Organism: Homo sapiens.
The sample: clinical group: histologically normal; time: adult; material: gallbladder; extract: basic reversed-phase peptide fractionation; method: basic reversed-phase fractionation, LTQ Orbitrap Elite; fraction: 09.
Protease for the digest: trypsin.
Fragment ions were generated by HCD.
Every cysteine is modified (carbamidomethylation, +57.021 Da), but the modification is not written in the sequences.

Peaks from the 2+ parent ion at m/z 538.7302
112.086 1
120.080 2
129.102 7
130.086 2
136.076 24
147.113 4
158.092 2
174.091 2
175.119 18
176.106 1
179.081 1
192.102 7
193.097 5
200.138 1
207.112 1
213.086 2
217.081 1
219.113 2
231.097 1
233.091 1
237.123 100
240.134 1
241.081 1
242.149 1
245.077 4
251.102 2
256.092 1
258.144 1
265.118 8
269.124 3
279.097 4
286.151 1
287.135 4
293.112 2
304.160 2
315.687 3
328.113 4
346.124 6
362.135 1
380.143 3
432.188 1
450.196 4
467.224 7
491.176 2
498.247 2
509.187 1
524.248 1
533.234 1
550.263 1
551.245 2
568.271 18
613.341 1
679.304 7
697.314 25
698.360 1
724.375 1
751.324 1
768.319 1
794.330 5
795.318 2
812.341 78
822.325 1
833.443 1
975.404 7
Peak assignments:
y1 +R: 175.119
y2 +Q(deam): 304.160
y3 +Y: 467.224
y4 +T: 568.271
y5 +E: 697.314
y6 +D: 812.341
y7 +Y: 975.404
b2 +TY: 265.118
b3 +D: 380.143
b4 +E: 509.187
y1-NH3: 158.092
y2-H2O: 286.151
y2-NH3: 287.135
y3-NH3: 450.196
y4-H2O: 550.263
y4-NH3: 551.245
y5-H2O: 679.304
y6-H2O: 794.330
y6-NH3: 795.318
b3-H2O: 362.135
b4-H2O: 491.176
a2: 237.123
int ET-H2O: 213.086
int DE-CO: 217.081
int ET: 231.097
int DE: 245.077
int YD-CO: 251.102
int YD: 279.097
int YQ(deam): 293.112
int DET-H2O: 328.113
int DET: 346.124
imm(R-NH3): 112.086
imm(Y): 136.076
Leading candidate: TYDETYQ(deam)R
ID confidence: confident, 99%
Elemental formula: C46H65N11O19
Calculated monoisotopic mass: 1075.4458 Da
Precursor error: +0.0 ppm
Share of listed intensity explained: 85%
From protein: Protein phosphatase 1 regulatory subunit 12A (PPP1R12A, O14974)
Position in protein: 761-768
Organism: Homo sapiens
Observed mass: 1075.446 Da
Residues the ladder does not order: none